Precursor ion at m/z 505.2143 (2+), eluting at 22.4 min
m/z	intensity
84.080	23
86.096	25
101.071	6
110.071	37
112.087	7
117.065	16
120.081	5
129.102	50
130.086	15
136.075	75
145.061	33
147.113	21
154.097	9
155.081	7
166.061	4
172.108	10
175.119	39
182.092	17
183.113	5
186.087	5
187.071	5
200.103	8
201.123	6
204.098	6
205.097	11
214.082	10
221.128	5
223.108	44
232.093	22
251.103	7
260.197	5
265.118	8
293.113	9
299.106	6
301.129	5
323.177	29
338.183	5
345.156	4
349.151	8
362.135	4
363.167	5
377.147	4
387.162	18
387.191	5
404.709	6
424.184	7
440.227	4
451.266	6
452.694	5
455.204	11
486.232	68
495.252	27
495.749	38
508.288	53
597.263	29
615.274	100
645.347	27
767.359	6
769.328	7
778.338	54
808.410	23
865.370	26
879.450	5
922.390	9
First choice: SGSYEVN[-17.0265]DR 75%
Neutral mass: 1008.414 Da
Peak labels:
mz,ion
112.09,imm R-NH3
117.07,a_2
136.08,imm Y
145.06,b_2
175.12,y_1
204.10,a_3
214.08,b_3-H2O
223.11,int. SY-CO
232.09,b_3
251.10,int. SY
265.12,int. YE-CO
293.11,int. YE
377.15,b_4-H2O
387.16,y_3
424.18,y_7-H2O++
452.69,y_8-H2O++
486.23,y_4
597.26,y_5-H2O
615.27,y_5
778.34,y_6
865.37,y_7
922.39,y_8

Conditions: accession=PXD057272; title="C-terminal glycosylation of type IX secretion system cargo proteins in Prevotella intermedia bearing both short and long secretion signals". Sample from Prevotella intermedia ATCC 25611 = DSM 20706. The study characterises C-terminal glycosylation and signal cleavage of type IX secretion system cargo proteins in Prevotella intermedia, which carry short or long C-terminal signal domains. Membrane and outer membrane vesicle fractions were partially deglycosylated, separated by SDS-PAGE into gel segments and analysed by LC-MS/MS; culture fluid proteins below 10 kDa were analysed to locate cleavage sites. The peptides come from proteins digested with trypsin. The mass spectrometer used for acquisition was Orbitrap Fusion Lumos.